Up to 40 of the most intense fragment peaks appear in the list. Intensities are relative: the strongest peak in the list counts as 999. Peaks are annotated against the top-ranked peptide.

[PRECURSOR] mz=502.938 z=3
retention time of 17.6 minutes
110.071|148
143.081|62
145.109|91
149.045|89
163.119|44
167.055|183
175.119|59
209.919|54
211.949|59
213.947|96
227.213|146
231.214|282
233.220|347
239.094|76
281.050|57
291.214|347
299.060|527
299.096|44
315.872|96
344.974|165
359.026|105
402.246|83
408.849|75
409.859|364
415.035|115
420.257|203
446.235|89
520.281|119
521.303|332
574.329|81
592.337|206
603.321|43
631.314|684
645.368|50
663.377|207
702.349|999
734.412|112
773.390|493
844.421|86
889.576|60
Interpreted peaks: y1 +K(+144.10) 291.21 | y2 +E 420.26 | y3 +T 521.30 | y4 +A 592.34 | y5 +A 663.38 | y6 +A 734.41 | b3 +(+144.10)-ETA 446.24 | b5 +GQ 631.31 | b6 +A 702.35 | b7 +A 773.39 | b8 +A 844.42 | y2-H2O 402.25 | y4-H2O 574.33 | y5-H2O 645.37 | a5 603.32 | int. AA 143.08 | cleaved tag 145.11
Best hit: (+144.10)-ETAGQAAAAATEK(+144.10) (confidence 99%)
Molecular formula: C57[13C]6H107N17[15N]2O23
Theoretical neutral mass: 1505.7929 Da
Explained intensity: 56%
Cleavages seen: 9 of 12
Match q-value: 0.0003
Precursor neutral mass: 1505.792 Da
Order not fixed by the main ion series: E1-A3, G4-Q5

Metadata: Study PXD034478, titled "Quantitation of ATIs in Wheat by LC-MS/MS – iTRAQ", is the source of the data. Organisms in this study: Triticum aestivum and Triticum turgidum subsp. durum. Experimental condition: material: wholemeal flour (grain); extract: total extractable protein (50% 1-propanol, Tris-HCl, DTT), tryptic peptides; itraq mix: control cultivar (114, 116) and ATI-silenced line (115, 117). The peptides result from digestion with trypsin. Data acquired on Q Exactive HF.